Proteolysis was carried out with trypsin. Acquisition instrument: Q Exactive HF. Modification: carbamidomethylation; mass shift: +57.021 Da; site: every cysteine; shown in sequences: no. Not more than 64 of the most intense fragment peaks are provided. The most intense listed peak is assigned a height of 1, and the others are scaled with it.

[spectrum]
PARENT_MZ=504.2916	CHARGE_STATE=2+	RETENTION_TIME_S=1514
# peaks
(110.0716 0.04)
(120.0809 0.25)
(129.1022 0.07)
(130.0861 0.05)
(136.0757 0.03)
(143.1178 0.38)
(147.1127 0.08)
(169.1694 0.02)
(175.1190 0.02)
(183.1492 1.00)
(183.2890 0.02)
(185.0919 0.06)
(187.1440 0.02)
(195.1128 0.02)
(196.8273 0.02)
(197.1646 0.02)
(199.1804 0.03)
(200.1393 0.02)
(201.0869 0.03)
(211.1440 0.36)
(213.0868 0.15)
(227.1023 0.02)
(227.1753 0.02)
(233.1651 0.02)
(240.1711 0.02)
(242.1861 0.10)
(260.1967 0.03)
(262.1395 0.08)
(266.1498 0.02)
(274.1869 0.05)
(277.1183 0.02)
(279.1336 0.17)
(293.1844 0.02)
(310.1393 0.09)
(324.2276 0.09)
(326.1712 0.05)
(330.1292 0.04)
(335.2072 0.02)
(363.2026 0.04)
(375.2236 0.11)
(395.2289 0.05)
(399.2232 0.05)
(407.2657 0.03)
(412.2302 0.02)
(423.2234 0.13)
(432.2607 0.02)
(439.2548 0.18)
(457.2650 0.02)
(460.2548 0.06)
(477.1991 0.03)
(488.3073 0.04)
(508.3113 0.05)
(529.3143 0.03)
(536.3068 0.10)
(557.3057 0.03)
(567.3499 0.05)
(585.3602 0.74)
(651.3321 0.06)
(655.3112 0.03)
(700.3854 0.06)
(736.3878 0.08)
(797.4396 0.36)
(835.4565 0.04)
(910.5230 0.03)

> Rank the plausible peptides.
#1 PLPDPLLDK (99%)

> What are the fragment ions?
129.1022 → y1-H2O
130.0861 → y1-NH3
147.1127 → y1
183.1492 → a2
185.0919 → PD-CO internal
199.1804 → LL-CO internal
211.1440 → b2
213.0868 → PD internal
227.1753 → LL internal
262.1395 → y2
293.1844 → y5²⁺
310.1393 → PDP internal
324.2276 → PLL internal
326.1712 → LPD internal
375.2236 → y3
395.2289 → a4
399.2232 → y7²⁺
423.2234 → b4
439.2548 → DPLL internal
488.3073 → y4
536.3068 → PDPLL internal
567.3499 → y5-H2O
585.3602 → y5
651.3321 → PDPLLD internal
700.3854 → y6
797.4396 → y7
910.5230 → y8

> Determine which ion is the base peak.
The peak at m/z 183.1492 comes from a2, that is, the first 2 residues (PL), charge 1+, minus CO.

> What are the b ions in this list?
b2 and b4.

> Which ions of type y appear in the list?
y1, y2, y3, y4, y5, y6, y7 and y8.

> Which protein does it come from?
Pulmonary surfactant-associated protein B (SFTPB, P07988), residues 167 to 175.